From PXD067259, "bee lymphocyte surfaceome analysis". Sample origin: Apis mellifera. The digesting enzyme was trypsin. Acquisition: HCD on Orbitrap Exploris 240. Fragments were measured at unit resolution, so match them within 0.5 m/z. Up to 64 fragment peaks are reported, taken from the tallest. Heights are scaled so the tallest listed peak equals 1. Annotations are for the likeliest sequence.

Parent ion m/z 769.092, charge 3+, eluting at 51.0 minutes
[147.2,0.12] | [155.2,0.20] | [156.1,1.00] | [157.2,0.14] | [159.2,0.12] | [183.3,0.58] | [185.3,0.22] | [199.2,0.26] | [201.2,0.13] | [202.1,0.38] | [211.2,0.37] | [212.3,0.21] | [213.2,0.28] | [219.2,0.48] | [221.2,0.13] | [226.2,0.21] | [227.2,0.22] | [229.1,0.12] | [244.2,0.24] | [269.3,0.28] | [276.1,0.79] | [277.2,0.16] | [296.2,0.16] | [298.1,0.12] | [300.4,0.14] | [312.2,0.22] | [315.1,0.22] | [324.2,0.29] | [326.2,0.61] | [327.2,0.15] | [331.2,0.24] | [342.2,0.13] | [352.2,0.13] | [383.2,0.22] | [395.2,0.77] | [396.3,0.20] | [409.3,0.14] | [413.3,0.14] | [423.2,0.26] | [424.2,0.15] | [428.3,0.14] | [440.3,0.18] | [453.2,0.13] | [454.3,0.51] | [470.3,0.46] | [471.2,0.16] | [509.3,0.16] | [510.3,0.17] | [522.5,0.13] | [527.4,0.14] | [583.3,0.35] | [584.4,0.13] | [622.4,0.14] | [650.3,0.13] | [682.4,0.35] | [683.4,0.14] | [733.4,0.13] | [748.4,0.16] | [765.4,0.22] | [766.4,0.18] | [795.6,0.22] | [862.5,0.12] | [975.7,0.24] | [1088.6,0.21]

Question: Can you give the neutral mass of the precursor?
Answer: 2304.254 Da. Working: subtract the proton mass 1.00728 from the m/z, then multiply by 3.

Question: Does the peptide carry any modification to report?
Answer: Yes, as follows: oxidation on M2.

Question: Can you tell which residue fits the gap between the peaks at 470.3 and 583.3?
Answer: The residue matching the gap of 113.0 is leucine or isoleucine (L/I), residue mass 113.1.

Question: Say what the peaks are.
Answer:
y1 +H	156.1
y2 +I	269.3
y3 +N	383.2
y4 +S	470.3
y5 +L	583.3
y6 +V	682.4
y7 +L	795.6
b2 +AM(ox)	219.2
b3 +G	276.1
b4 +F	423.2
b7 +PLD	748.4
y4-17	453.2
a4	395.2
y4 iso1	471.2
y5 iso1	584.4
y6 iso1	683.4

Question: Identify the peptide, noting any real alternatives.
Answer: AM(ox)GFPLDKPVDPLLLVLSNIH
Confidence: 0.99
Also possible: none

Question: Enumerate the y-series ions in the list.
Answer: y1, y2, y3, y4, y5, y6 and y7.

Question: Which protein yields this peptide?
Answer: Hexamerin 70b (Hex70b, Q6J4Q1), residues 645 to 665.